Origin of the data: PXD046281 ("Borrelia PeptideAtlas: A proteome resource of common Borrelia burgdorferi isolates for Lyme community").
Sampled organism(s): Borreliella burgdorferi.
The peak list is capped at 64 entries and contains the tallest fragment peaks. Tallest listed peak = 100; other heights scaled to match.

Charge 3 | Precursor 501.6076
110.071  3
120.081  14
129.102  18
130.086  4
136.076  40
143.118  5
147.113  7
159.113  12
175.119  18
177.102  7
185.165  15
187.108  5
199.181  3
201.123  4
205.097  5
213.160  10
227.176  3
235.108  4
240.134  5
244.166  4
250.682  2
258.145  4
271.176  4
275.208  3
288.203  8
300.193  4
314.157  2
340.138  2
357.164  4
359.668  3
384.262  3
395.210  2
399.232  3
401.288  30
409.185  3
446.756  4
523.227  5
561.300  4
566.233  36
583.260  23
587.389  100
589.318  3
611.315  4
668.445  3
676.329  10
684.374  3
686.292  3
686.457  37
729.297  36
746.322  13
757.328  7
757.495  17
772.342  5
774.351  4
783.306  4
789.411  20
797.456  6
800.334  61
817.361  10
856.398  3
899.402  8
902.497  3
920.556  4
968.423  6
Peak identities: none made
Assignment: unknown
Precursor neutral mass: 1501.801 Da